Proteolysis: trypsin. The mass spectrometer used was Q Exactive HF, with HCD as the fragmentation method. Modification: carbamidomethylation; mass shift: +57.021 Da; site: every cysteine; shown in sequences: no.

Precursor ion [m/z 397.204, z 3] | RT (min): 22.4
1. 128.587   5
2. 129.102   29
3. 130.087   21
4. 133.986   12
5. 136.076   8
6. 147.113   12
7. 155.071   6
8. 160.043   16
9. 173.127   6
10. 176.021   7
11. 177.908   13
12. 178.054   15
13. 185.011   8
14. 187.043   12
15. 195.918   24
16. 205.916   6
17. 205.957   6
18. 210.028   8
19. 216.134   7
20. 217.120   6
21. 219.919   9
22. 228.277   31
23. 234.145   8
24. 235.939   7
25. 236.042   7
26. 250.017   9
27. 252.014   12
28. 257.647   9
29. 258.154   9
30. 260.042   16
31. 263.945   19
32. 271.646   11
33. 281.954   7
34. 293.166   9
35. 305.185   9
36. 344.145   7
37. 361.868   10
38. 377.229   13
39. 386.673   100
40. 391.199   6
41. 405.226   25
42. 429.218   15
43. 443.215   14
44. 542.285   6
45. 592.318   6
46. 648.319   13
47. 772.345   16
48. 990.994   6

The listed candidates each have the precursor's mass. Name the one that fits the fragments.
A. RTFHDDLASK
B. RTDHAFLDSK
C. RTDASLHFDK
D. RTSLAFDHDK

Option: A; peptide: RTFHDDLASK. Matching b and y ions: 11 for A, 3 for B, 3 for C and 2 for D.

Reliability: 0.99
Matched peaks: 129.102 [y1-H2O], 130.087 [y1-NH3], 147.113 [y1], 216.134 [y2-H2O], 217.120 [y2-NH3], 234.145 [y2], 258.154 [b2], 271.646 [b4²⁺], 305.185 [y3], 344.145 [DDL internal], 377.229 [a3], 386.673 [b6²⁺], 391.199 [precursor-H2O³⁺], 405.226 [b3], 443.215 [b7²⁺], 542.285 [b4], 648.319 [y6], 772.345 [b6]